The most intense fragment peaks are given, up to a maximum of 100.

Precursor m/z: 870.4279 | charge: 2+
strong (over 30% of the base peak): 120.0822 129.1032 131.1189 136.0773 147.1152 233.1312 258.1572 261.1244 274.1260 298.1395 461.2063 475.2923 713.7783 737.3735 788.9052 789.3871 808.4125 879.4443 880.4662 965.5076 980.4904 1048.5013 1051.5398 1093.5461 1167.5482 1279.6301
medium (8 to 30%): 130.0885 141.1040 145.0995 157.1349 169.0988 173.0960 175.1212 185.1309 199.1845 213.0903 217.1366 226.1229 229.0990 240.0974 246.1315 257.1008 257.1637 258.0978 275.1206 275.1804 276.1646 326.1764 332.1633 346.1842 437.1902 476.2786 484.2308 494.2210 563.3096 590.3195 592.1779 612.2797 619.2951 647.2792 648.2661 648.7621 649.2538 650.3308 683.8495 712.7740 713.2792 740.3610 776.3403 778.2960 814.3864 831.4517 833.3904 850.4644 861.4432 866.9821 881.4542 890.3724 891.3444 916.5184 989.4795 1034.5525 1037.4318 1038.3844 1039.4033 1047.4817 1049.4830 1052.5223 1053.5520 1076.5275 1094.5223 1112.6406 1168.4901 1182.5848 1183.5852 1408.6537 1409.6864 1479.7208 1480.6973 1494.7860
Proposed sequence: YPAEWQDFLDSLQK (confident, 99%)
Precursor error: +12.1 ppm
Backbone bonds with an ion: 10 of 13
Protein match: Nucleolar protein 16 (NOP16, Q9Y3C1)
Location: 159-172
Observed mass: 1738.841 Da
Fragment assignments:
  120.0822 imm F
  129.1032 y1-H2O
  130.0885 y1-NH3
  136.0773 imm Y
  147.1152 y1
  233.1312 a2
  257.1637 y2-H2O
  261.1244 b2
  298.1395 internal PAE
  332.1633 b3
  461.2063 b4
  475.2923 y4
  590.3195 y5
  612.2797 internal PAEWQ
  647.2792 b5
  740.3610 y12²⁺
  850.4644 y7
  890.3724 b7
  965.5076 y8
  1037.4318 b8
  1076.5275 y9-NH3
  1093.5461 y9
  1279.6301 y10
  1408.6537 y11
  1479.7208 y12

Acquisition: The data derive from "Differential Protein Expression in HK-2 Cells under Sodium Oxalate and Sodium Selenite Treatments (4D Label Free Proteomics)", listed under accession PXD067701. The biological material was derived from Homo sapiens. Conditions of this sample: strain: HK-2; material: cells; treatment: sodium oxalate. Proteins were digested with trypsin. Instrument: Q Exactive, HCD.